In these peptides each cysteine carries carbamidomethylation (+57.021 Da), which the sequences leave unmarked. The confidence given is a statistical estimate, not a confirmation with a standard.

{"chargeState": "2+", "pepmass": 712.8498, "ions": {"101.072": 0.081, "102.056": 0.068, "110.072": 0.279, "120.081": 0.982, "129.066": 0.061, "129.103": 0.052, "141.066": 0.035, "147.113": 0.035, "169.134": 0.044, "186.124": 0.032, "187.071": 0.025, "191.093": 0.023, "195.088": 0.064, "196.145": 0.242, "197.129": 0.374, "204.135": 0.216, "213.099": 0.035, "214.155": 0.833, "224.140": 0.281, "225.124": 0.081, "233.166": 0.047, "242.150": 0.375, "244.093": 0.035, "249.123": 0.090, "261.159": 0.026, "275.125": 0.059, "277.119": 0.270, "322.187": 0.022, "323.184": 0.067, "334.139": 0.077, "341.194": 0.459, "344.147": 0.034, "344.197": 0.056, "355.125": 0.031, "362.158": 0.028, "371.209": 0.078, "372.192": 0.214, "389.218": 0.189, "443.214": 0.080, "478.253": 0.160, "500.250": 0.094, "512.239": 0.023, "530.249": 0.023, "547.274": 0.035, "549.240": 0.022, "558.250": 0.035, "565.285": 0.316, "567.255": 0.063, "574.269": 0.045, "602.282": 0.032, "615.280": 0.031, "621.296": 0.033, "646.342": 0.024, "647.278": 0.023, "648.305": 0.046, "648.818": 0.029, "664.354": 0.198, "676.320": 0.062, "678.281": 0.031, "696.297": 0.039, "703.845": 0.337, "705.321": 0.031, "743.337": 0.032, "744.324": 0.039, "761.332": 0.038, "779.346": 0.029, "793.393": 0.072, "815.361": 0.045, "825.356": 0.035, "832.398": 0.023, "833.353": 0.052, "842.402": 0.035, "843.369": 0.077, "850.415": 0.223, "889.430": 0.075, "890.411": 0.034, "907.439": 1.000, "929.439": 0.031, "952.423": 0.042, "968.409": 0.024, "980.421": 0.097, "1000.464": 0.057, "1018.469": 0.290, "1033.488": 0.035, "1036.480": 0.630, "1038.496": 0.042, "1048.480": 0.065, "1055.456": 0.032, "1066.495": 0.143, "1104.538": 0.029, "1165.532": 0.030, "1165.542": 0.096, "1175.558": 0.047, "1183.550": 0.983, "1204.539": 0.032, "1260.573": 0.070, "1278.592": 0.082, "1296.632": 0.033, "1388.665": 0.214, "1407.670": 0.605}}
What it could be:
1) QLFEGGEVSHHGK	99%
Modifications: none
Monoisotopic mass: 1423.6844 Da
Precursor mass error: +0.4 ppm
Explained intensity: 77%
Bond coverage: 12 of 12
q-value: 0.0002
From protein: F420-dependent glucose-6-phosphate dehydrogenase (fgd4, A0ABY3YWL5)
Species: Streptomyces rimosus
Measured neutral mass: 1423.685 Da
Residues the ladder does not order: none
Peaks accounted for: 101.072 = a_1; 102.056 = imm. E; 110.072 = imm. H; 120.081 = imm. F; 129.103 = y_1-H2O; 147.113 = y_1; 186.124 = y_2-H2O; 187.071 = int. EG; 195.088 = int. HG; 204.135 = y_2; 214.155 = a_2; 224.140 = b_2-H2O; 225.124 = b_2-NH3; 233.166 = int. LF-CO; 242.150 = b_2; 244.093 = int. EGG; 249.123 = int. FE-CO; 261.159 = int. LF; 275.125 = int. HH; 277.119 = int. FE; 323.184 = y_3-H2O; 334.139 = int. FEG; 341.194 = y_3; 344.147 = int. SHH-H2O; 362.158 = int. SHH; 371.209 = b_3-H2O; 372.192 = b_3-NH3; 389.218 = b_3; 478.253 = y_4; 500.250 = b_4-H2O; 547.274 = y_5-H2O; 565.285 = y_5; 602.282 = b_11-H2O^2; 615.280 = b_6-NH3; 646.342 = y_6-H2O; 648.818 = y_12^2; 664.354 = y_6; 703.845 = prec-H2O^2; 743.337 = b_7-H2O; 744.324 = b_7-NH3; 793.393 = y_7; 842.402 = b_8-H2O; 850.415 = y_8; 889.430 = y_9-H2O; 890.411 = y_9-NH3; 907.439 = y_9; 929.439 = b_9-H2O; 1018.469 = y_10-H2O; 1036.480 = y_10; 1066.495 = b_10-H2O; 1165.542 = y_11-H2O; 1183.550 = y_11; 1204.539 = b_11-NH3; 1260.573 = b_12-H2O; 1278.592 = b_12; 1296.632 = y_12

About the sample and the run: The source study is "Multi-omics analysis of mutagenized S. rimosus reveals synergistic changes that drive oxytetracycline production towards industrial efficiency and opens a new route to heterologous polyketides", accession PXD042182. The material is from Streptomyces rimosus subsp. rimosus. Conditions of this sample: material: cells. Digestion of the proteins employed trypsin. Which instrument? Q Exactive HF. Where isotope peaks gave a fragment's charge, it was converted to its singly charged m/z.